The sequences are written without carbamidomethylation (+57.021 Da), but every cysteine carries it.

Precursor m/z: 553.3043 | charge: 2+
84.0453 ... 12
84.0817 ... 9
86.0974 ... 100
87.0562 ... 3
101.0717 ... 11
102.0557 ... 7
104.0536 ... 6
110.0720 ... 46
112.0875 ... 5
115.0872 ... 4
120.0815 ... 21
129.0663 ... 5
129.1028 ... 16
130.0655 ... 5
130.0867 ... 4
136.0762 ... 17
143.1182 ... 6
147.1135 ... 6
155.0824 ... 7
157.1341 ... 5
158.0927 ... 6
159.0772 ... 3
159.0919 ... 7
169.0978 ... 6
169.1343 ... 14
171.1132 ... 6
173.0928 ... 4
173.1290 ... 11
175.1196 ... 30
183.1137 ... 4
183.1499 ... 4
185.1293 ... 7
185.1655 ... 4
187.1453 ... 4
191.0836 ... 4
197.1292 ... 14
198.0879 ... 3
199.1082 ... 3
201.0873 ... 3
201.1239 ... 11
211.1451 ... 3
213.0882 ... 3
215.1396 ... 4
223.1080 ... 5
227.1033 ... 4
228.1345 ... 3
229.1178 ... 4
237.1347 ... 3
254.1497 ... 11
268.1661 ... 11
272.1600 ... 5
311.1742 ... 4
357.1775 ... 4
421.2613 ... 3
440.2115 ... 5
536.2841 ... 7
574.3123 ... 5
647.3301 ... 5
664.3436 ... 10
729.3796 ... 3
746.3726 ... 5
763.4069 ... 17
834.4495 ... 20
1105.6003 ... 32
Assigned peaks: {"84.0453": "immonium Q-NH3", "86.0974": "immonium L/I", "101.0717": "immonium Q", "112.0875": "immonium R-NH3", "120.0815": "immonium F", "158.0927": "y1-NH3", "159.0772": "b2", "175.1196": "y1", "254.1497": "b3-H2O", "272.1600": "b3", "421.2613": "y3", "536.2841": "y4", "664.3436": "y5", "763.4069": "y6", "834.4495": "y7", "1105.6003": "prec"}
Match: ASIAVQDVFR
Estimated probability: 0.99
Other contenders: none found
PTMs: none | Chemical formula: C49H80N14O15 | Error: +1.2 ppm | Intensity explained: 47% | Bond coverage: 7 of 9 | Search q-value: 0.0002 | Protein match: Fusaric acid resistance protein family protein (SRIMR7_04375, A0ABY3YUN1) | Species: Streptomyces rimosus

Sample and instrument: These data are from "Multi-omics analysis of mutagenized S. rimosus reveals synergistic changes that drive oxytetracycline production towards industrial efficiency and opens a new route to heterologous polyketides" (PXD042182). The analysed material came from Streptomyces rimosus subsp. rimosus. The sample: material: cells. Enzyme: trypsin. Mass spectrometer: Q Exactive HF. These are deconvoluted peaks, so an ion of higher charge, the precursor included, can appear at its 1+ m/z.